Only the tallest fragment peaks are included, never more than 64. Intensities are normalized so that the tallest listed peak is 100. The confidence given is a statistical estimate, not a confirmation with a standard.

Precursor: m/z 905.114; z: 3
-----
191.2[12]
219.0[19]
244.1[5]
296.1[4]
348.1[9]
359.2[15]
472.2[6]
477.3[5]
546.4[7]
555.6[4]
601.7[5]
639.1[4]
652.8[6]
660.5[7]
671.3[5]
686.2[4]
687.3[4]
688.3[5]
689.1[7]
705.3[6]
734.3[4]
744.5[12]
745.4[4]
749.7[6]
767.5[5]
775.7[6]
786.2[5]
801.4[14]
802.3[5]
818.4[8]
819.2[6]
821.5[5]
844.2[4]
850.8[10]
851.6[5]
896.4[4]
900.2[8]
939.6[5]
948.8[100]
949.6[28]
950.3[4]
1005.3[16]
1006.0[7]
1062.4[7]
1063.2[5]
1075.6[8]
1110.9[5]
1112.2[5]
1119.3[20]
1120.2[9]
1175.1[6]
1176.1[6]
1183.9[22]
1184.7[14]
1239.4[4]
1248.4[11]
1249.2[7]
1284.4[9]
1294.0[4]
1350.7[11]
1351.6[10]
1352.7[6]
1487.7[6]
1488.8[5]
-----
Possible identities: {"FAEENNIPVVIHGMSPTQYNLPDK": "confident"}
Modifications: none; Calculated mass: 2712.3218 Da; Explained intensity: 61%; Protein: Asparagine synthetase domain-containing protein (Ccel_0984, B8I986); Position in protein: 133-156; Taxon: Ruminiclostridium cellulolyticum; Observed mass: 2712.320 Da
Peak annotations:
-----
191.2[12] = a2
219.0[19] = b2
244.1[5] = y2-H2O
296.1[4] = ?
348.1[9] = b3
359.2[15] = y3
472.2[6] = y4
477.3[5] = b4
546.4[7] = ?
555.6[4] = ?
601.7[5] = ?
639.1[4] = ?
652.8[6] = ?
660.5[7] = ?
671.3[5] = ?
686.2[4] = ?
687.3[4] = ?
688.3[5] = b6-NH3
689.1[7] = ?
705.3[6] = b6
734.3[4] = ?
744.5[12] = y13^2+
745.4[4] = ?
749.7[6] = ?
767.5[5] = b14-H2O^2+
775.7[6] = ?
786.2[5] = ?
801.4[14] = b7-NH3 or y14^2+
802.3[5] = ?
818.4[8] = b7
819.2[6] = b7 13C
821.5[5] = ?
844.2[4] = ?
850.8[10] = ?
851.6[5] = ?
896.4[4] = ?
900.2[8] = y16^2+
939.6[5] = y17-H2O^2+
948.8[100] = y17^2+
949.6[28] = ?
950.3[4] = ?
1005.3[16] = y18^2+
1006.0[7] = ?
1062.4[7] = ?
1063.2[5] = ?
1075.6[8] = y9
1110.9[5] = ?
1112.2[5] = ?
1119.3[20] = y20^2+
1120.2[9] = ?
1175.1[6] = ?
1176.1[6] = ?
1183.9[22] = y21^2+
1184.7[14] = ?
1239.4[4] = ?
1248.4[11] = y22^2+
1249.2[7] = ?
1284.4[9] = b23^2+
1294.0[4] = ?
1350.7[11] = y12
1351.6[10] = y12 13C
1352.7[6] = ?
1487.7[6] = y13
1488.8[5] = y13 13C
-----

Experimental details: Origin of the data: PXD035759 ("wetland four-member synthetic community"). The protein sample was treated with trypsin for digestion. Measured on LTQ Orbitrap Elite (HCD). MS2 resolution: low (0.5 m/z tolerance).